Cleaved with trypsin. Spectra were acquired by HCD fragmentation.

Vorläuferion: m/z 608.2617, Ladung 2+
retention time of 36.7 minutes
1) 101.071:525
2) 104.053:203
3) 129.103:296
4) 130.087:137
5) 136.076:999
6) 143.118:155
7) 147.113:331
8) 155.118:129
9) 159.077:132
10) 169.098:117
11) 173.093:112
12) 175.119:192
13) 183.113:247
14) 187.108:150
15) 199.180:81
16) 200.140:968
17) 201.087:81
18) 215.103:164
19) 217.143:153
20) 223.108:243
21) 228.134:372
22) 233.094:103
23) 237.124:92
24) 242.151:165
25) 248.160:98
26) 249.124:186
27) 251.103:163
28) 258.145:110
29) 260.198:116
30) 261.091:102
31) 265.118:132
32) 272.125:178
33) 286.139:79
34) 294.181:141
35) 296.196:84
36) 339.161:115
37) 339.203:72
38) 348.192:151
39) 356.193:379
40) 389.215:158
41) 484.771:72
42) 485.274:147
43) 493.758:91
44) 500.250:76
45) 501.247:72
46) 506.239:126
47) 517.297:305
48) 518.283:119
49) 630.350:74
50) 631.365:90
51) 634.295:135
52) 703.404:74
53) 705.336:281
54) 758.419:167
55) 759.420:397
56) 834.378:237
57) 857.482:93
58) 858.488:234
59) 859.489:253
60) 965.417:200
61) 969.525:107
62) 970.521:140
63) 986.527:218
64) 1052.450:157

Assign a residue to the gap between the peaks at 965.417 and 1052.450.
Subtraction gives 87.033, which matches the residue mass of serine (S) (87.032).

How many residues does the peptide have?
10 residues long.

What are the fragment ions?
- y1 +R, 175.12
- y4 +AME, 506.24
- y5 +Q, 634.30
- y6 +A, 705.34
- y7 +E, 834.38
- y8 +M, 965.42
- y9 +S, 1052.45
- b2 +YS, 251.10
- b2-18, 233.09
- a2, 223.11
- imm Q, 101.07
- imm M, 104.05
- imm Y, 136.08

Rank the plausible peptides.
YSMEAQAMER 0.99